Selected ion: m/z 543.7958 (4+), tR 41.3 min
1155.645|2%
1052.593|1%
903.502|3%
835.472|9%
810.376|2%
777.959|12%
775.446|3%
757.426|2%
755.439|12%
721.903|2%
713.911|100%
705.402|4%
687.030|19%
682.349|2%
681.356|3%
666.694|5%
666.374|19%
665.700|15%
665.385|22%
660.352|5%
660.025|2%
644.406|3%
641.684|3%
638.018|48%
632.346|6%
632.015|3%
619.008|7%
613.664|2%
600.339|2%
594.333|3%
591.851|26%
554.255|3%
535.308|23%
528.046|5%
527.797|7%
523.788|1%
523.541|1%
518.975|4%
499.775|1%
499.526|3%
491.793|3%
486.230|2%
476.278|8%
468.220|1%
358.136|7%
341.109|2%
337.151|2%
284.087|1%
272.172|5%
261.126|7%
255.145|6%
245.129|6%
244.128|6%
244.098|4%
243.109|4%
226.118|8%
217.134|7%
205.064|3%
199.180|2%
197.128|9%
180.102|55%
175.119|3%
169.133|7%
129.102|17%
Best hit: LM[Oxidation]GGQDKPFLSARPSTVVPR (near certain)
Theoretical neutral mass: 2171.1521 Da
Mass error: +0.9 ppm
Share of listed intensity explained: 66%
From protein: Killer cell immunoglobulin-like receptor 3DL2 (KIR3DL2, P43630)
Residues: 22-41
Protein's organism: Homo sapiens
Residues whose order the peaks leave open: G4-Q5, A12-R13, P14-V18
Marked peaks: y1 175.119; y2 272.172; y7 755.439; y9 2+ 491.793; y10 2+ 535.308; y11 2+ 591.851; y12 2+ 665.385; y13 2+ 713.911; y13 3+ 476.278; y14 2+ 777.959; y14 3+ 518.975; y15 2+ 835.472; y17 3+ 619.008; y18 3+ 638.018; y19 3+ 687.030; b2 261.126; y2-NH3 255.145; y10-NH3 1052.593; y13-NH3 2+ 705.402; b2-CH4SO 197.128; b6-CH4SO 554.255; b7-CH4SO 682.349; p-CH4SO 4+ 527.797; internal M[Oxidation]G 205.064; internal PF-CO 217.134; internal GGQ 243.109; internal DK 244.128; internal PF 245.129; internal GGQD 358.136; p-CH4SO 4+ isotope 528.046

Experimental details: The analysed material came from Homo sapiens. MS/MS fragmentation: HCD.